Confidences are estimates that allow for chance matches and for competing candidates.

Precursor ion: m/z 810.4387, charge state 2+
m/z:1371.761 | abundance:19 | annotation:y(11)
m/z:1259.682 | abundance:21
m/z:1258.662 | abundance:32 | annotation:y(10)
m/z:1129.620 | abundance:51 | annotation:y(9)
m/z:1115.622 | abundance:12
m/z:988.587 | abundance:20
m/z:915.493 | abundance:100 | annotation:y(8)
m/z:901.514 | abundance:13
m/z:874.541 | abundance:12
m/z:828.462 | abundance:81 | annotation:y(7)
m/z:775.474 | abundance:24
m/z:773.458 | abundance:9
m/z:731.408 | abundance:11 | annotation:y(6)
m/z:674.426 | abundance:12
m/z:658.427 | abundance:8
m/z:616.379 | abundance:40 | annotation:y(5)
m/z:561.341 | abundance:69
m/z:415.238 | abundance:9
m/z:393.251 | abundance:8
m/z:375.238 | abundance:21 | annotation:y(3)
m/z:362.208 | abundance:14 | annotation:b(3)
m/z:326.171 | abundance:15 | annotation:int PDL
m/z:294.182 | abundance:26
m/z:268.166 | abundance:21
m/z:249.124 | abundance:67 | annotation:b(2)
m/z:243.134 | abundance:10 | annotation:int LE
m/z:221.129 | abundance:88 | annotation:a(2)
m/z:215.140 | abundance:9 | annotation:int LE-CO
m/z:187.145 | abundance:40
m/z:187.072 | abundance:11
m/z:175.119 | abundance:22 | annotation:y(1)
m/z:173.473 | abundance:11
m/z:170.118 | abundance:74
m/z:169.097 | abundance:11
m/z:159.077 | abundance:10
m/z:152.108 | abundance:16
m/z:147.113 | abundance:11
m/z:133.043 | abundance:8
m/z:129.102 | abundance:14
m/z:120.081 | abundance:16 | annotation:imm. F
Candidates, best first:
  TFLEK[+86.0368]SPDLQSLR (prob. 90%)
Error: +3.8 ppm
Share of listed intensity explained: 56%
Cleavages seen: 9 of 12
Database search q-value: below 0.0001
Observed mass: 1618.863 Da

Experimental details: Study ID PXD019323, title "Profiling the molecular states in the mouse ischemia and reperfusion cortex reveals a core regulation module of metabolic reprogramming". Taxonomy: Mus musculus. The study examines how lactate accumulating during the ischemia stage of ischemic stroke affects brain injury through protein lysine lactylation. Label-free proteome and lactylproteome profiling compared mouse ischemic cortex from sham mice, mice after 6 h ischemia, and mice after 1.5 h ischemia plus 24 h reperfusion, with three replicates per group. Proteins were proteolysed with trypsin. Precursors were fragmented using HCD; instrument: Q Exactive Plus.